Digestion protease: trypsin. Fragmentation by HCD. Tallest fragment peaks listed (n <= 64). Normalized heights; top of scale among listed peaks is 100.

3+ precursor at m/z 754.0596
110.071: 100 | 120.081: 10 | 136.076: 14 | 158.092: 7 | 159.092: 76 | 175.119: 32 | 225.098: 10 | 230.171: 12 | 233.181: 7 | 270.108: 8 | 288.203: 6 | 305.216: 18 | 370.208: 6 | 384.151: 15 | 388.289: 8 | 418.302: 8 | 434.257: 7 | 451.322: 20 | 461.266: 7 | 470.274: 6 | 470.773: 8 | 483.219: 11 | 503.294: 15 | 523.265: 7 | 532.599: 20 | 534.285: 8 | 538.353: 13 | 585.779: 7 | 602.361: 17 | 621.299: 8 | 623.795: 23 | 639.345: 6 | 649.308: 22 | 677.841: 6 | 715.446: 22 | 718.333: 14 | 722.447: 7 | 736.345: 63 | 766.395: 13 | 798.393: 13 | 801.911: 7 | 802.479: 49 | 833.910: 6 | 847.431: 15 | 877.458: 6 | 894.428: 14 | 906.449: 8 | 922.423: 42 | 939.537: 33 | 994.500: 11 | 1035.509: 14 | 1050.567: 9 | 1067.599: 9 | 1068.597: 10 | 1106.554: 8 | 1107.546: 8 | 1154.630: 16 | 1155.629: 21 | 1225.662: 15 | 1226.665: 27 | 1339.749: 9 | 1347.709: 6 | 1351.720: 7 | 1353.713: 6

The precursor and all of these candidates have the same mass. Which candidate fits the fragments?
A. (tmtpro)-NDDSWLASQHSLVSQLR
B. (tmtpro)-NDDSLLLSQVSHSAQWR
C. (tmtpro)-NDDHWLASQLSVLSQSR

Answer A: (tmtpro)-NDDSWLASQHSLVSQLR.

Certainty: almost certain
Ions assigned: 110.071 is imm(H), 158.092 is y1-NH3, 159.092 is imm(W), 175.119 is y1, 225.098 is HS internal, 288.203 is y2, 305.216 is intact tag, 461.266 is y8-H2O++, 470.274 is y8++, 503.294 is y4, 534.285 is b2, 602.361 is y5, 649.308 is b3, 715.446 is y6, 718.333 is b4-H2O, 736.345 is b4, 802.479 is y7, 894.428 is a5, 922.423 is b5, 939.537 is y8, 1035.509 is b6, 1050.567 is y9-NH3, 1067.599 is y9, 1068.597 is y9 isotope, 1106.554 is b7, 1154.630 is y10, 1155.629 is y10 isotope, 1225.662 is y11